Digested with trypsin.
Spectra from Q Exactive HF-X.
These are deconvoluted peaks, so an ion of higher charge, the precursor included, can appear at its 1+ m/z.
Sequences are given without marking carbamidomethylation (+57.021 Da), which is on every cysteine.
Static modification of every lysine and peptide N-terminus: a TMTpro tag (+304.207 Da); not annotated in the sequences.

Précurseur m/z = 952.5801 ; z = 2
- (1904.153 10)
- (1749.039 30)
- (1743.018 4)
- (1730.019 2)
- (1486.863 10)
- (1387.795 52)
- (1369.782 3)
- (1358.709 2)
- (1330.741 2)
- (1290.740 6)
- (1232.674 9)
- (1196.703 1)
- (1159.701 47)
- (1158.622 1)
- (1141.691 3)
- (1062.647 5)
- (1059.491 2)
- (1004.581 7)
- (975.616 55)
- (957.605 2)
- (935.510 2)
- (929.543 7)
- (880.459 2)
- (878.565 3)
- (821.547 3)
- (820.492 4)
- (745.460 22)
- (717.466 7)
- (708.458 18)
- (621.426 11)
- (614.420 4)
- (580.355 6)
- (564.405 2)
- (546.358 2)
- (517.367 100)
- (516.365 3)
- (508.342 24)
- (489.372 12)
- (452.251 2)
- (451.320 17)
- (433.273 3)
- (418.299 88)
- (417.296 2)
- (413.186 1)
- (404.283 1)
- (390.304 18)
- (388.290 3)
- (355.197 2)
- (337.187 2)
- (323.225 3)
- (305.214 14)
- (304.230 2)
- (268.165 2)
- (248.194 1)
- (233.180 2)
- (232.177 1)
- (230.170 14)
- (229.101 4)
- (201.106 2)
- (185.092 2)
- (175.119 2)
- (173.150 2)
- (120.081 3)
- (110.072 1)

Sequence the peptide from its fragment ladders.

For the precursor at m/z 952.5801 in charge state 2+, the neutral mass is 1903.146 Da.

Series: y; read from: C-terminus; start: water plus a proton (19.018):
y1 451.320: +432.302 = K(+304.21)
y2 508.342: +57.022 = G
y3 621.426: +113.084 = L/I
y4 708.458: +87.032 = S
y5 821.547: +113.089 = L/I
y6 878.565: +57.018 = G
y7 975.616: +97.051 = P
y8 1062.647: +87.031 = S
y9 1159.701: +97.054 = P
y10 1290.740: +131.039 = M
y11 1387.795: +97.055 = P
y12 1486.863: +99.068 = V
Taking the last y ion from MH+ leaves 417.29 = L/I with the terminal +304.21

b series, read from the N-terminus, starting from a proton (1.007):
b1 418.299: +417.292 = L/I with the terminal +304.21
b2 517.367: +99.068 = V
b3 614.420: +97.053 = P
b4 745.460: +131.040 = M
b6 929.543: +184.083 = a gap (could be P + S, in either order)
b? 1196.703: +267.160 = residues not identified by this step

The peptide that matches is LVPMPSPGLSLGK, with a calculated mass of 1903.146 Da. The mass differences alone cannot distinguish L from I.

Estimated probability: 99%
Interpreted peaks: 451.320 -> y_1, 508.342 -> y_2, 621.426 -> y_3, 708.458 -> y_4, 821.547 -> y_5, 878.565 -> y_6, 975.616 -> y_7, 1062.647 -> y_8, 1159.701 -> y_9, 580.355 -> y_9^2+, 1290.740 -> y_10, 1387.795 -> y_11, 1486.863 -> y_12, 418.299 -> b_1, 517.367 -> b_2, 614.420 -> b_3, 745.460 -> b_4, 929.543 -> b_6, 1196.703 -> b_9, 957.605 -> y_7-H2O, 1141.691 -> y_9-H2O, 1369.782 -> y_11-H2O, 390.304 -> a_1, 489.372 -> a_2, 717.466 -> a_4, 1904.153 -> parent, 185.092 -> int PS, 201.106 -> int PM-CO, 229.101 -> int PM, 268.165 -> int PGL, 355.197 -> int SPGL, 413.186 -> int PMPS, 452.251 -> int PSPGL, 305.214 -> tag ion